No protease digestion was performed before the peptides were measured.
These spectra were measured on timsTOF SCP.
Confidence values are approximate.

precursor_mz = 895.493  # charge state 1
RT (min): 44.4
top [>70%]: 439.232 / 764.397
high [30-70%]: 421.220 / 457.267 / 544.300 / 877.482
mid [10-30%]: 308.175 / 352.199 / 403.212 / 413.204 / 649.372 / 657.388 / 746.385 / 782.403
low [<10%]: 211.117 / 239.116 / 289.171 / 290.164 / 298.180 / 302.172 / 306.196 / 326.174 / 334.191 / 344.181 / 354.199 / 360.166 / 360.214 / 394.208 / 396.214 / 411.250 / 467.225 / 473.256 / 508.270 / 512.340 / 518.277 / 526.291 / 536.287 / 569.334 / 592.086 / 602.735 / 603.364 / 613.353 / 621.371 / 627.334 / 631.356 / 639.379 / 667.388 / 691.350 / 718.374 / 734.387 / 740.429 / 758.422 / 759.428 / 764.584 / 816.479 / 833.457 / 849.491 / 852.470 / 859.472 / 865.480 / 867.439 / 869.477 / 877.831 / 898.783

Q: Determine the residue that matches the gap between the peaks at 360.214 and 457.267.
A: Measured gap 97.053 versus residue mass 97.053: a match to proline (P).

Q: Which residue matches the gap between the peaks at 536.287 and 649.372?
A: They sit 113.085 apart, and that matches leucine or isoleucine (L/I) (residue mass 113.084).

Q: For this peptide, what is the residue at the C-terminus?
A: The residue is leucine or isoleucine (L/I).

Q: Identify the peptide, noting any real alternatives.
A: HTISPLDL, 0.99

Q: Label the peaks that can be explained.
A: 211.117 a2, 239.116 b2, 298.180 internal ISP, 302.172 internal TIS, 326.174 internal PLD, 352.199 b3, 360.214 y3, 413.204 internal SPLD, 421.220 b4-H2O, 439.232 b4, 457.267 y4, 518.277 b5-H2O, 526.291 y5-H2O, 536.287 b5, 544.300 y5, 621.371 a6, 631.356 b6-H2O, 639.379 y6-H2O, 649.372 b6, 657.388 y6, 740.429 y7-H2O, 746.385 b7-H2O, 764.397 b7, 877.482 precursor-H2O

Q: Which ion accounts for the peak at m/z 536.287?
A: m/z 536.287 is due to b5, that is, the first 5 residues (HTISP), charge 1+.